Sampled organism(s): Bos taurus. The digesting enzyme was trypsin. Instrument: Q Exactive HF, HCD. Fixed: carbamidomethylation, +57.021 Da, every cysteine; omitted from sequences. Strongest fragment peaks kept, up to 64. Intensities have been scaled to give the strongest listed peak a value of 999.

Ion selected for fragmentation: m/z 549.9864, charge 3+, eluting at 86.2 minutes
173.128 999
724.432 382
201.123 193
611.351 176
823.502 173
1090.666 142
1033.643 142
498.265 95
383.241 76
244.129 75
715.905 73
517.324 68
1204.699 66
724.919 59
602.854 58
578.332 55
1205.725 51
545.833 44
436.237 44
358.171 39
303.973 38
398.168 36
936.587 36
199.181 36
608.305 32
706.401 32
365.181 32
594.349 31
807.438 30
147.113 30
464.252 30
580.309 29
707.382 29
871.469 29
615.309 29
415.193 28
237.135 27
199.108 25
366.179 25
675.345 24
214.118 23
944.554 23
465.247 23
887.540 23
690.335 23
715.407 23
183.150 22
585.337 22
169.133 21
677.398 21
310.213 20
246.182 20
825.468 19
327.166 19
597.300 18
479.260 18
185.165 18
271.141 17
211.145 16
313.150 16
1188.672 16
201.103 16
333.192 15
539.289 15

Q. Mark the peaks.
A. 147.113 is y1, 173.128 is a2, 183.150 is int(PL-CO), 201.123 is b2, 211.145 is int(PL), 214.118 is int(VN), 237.135 is int(HV), 244.129 is int(VSG), 246.182 is y2, 271.141 is int(GVN), 310.213 is int(PLV), 327.166 is b4-H2O, 358.171 is int(SGVN), 366.179 is int(LDH), 383.241 is y3, 465.247 is int(LDHV), 479.260 is int(ILDH), 498.265 is y4, 517.324 is y9^2+, 545.833 is y10^2+, 594.349 is y11-NH3^2+, 597.300 is b7-H2O, 602.854 is y11^2+, 611.351 is y5, 615.309 is b7, 715.407 is y14-H2O^2+, 715.905 is y14-NH3^2+, 724.432 is y6, 807.438 is b9-H2O, 823.502 is y7, 936.587 is y8, 1033.643 is y9, 1090.666 is y10, 1204.699 is y11

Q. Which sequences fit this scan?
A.
1) TVSGVNGPLVILDHVK: 99%

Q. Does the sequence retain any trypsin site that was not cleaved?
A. Zero.

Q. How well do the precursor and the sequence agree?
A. Error in ppm: +1.1 (calculated m/z 549.9858).

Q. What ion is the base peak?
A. Identity of m/z 173.128: a2 - the first 2 residues (TV), charge 1+, minus CO.